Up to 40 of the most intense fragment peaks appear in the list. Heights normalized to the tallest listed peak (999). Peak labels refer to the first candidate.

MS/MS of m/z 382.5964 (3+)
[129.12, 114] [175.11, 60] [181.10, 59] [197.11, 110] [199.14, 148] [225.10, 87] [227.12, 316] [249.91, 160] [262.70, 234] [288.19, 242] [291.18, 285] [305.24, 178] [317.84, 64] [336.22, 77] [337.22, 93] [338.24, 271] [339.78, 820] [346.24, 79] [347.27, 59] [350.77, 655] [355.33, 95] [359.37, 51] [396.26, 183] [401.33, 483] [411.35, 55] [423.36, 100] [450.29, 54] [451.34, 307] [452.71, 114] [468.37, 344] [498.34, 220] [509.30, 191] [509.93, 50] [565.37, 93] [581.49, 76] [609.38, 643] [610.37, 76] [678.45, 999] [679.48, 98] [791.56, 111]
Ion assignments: 175.11 is y_1, 288.19 is y_2, 401.33 is y_3, 498.34 is y_4, 249.91 is y_4(2+), 581.49 is y_5, 291.18 is y_5(2+), 678.45 is y_6, 339.78 is y_6(2+), 791.56 is y_7, 396.26 is y_7(2+), 452.71 is y_8(2+), 509.30 is y_9(2+), 355.33 is b_3, 468.37 is b_4, 565.37 is b_5, 225.10 is b_2-NH3, 337.22 is b_3-H2O, 338.24 is b_3-NH3, 450.29 is b_4-H2O, 451.34 is b_4-NH3, 679.48 is y_6 M+1
Leading candidate: KLLLPT(-h2o)PLLR
Certainty: strong
Modifications: dehydration on T6
Formula: C56H100N14O11
Matched intensity: 64%
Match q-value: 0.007

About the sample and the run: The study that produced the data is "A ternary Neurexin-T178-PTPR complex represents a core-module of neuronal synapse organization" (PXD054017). Species in the dataset: Mus musculus and Rattus norvegicus. Proteins were cut into peptides with trypsin. Fragmented by CID. MS2 resolution: low (0.5 m/z tolerance).